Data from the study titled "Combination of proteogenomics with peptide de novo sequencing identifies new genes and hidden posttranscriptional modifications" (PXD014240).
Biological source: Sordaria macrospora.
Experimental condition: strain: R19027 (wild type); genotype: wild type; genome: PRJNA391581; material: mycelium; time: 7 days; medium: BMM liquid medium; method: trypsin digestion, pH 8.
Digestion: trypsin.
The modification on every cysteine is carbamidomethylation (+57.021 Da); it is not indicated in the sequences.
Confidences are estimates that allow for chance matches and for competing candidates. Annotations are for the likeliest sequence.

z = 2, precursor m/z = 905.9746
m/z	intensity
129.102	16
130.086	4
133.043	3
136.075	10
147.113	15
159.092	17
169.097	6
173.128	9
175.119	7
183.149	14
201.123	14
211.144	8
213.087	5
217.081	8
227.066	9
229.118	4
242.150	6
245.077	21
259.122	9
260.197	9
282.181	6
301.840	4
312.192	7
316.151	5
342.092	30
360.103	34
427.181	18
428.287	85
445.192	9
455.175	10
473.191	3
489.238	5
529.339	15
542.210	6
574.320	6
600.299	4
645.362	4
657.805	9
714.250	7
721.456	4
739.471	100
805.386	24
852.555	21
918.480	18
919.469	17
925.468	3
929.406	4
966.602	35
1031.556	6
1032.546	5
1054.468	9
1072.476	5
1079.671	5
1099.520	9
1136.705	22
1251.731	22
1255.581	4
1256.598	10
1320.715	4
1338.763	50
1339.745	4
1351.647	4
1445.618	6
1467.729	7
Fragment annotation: 147.113 [y1+ +K], 260.197 [y2+ +L], 428.287 [y4+ +PA], 529.339 [y5+ +T], 739.471 [y7+ +PL], 852.555 [y8+ +L], 966.602 [y9+ +N], 1136.705 [y11+ +GL], 1251.731 [y12+ +N(+0.98)], 1338.763 [y13+ +S], 245.077 [b2+ +ED], 360.103 [b3+ +D], 473.191 [b4+ +I], 1072.476 [b10+], 129.102 [y1-H2O+], 130.086 [y1-NH3+], 721.456 [y7-H2O+], 227.066 [b2-H2O+], 342.092 [b3-H2O+], 455.175 [b4-H2O+], 542.210 [b5-H2O+], 1054.468 [b10-H2O+], 217.081 [a2+], 445.192 [a4+], 169.097 [internal PA], 173.128 [internal IS-CO], 183.149 [internal LP-CO], 201.123 [internal IS], 211.144 [internal LP], 229.118 [internal DI], 282.181 [internal PAL], 312.192 [internal PLT], 316.151 [internal DIS]
Top hit: EDDISN(+0.98)GLNLPLTPALK
How sure: firm
Close rivals: none
Modified residues: deamidation on N6
Calculated monoisotopic mass: 1809.9360 Da
Share of listed intensity explained: 72%
Cleavages seen: 12 of 16
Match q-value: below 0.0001
From protein: Glutamate decarboxylase (SMACR_12755, A0A8S8ZNC3)
Measured neutral mass: 1809.935 Da
Stretches of unproven order: E1-D2, G7-L8, P11-L12, P14-A15